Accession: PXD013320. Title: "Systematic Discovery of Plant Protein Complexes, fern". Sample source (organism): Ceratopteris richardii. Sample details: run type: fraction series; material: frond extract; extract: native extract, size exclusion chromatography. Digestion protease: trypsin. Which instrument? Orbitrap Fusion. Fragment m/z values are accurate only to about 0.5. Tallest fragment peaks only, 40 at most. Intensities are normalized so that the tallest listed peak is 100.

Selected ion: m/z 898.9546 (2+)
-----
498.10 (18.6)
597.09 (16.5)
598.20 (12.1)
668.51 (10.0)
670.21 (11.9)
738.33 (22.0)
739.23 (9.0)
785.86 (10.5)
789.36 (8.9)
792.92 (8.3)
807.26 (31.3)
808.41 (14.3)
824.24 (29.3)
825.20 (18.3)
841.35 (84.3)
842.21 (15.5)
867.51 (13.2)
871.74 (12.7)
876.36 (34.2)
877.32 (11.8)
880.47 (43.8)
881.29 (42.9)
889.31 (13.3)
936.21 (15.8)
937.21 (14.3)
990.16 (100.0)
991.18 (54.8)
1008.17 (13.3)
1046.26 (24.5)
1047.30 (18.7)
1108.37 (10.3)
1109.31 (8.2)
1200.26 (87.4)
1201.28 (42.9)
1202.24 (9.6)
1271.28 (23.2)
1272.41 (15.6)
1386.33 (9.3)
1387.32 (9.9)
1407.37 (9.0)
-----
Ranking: {"LVVVDAPLPGSSNEDER": "90%"}
Matched intensity: 46%
Bond coverage: 5 of 16
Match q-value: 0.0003
Peak annotations: y9 990.16 | y11 1200.26 | y12 1271.28 | y13 1386.33 | y15^2 792.92 | b6 597.09 | b8 807.26 | b8-H2O 789.36 | a5 498.10 | b8 iso1 808.41 | y9 iso1 991.18 | y11 iso1 1201.28 | y12 iso1 1272.41 | y13 iso1 1387.32